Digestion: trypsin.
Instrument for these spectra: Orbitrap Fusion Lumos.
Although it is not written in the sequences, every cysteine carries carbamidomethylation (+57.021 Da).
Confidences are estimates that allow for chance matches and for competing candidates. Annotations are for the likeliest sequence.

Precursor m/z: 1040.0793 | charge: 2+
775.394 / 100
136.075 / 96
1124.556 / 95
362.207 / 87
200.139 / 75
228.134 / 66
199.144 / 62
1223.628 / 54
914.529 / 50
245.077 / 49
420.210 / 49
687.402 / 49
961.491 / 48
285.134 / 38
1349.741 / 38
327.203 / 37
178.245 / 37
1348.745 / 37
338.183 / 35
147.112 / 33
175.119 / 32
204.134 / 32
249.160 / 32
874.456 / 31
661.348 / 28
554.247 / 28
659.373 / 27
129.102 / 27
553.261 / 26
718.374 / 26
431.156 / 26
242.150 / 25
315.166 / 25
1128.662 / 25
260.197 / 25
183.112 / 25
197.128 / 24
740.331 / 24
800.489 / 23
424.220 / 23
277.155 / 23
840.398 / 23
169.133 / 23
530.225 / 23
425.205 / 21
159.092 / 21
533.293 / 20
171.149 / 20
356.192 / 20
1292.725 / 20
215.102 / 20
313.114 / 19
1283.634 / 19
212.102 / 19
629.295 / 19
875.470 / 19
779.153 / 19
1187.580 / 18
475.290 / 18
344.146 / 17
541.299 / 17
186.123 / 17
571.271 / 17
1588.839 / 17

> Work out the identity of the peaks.
y1-H2O 129.102
imm. Y 136.075
y1 147.112
a2 171.149
b2 199.144
y2 260.197
b3 362.207
b4 475.290
y6 687.402
y7 800.489
y8 914.529
y10 1128.662
y12 1348.745
y12 isotope 1349.741

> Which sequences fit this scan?
VVYIQQGYTINIGEQILK
Confidence in the match: very high
Alternative assignments: none
Likely interfering peptide: QVVDEWVVYSVGGGALSEGK (2+, m/z 1040.02): y2 204.134, b2 228.134, b3 327.203, y4 420.210, y5 533.293, b5 571.271, y7 661.348, y8 718.374, y9 775.394, y10 874.456, y11 961.491, y12 1124.556, y13 1223.628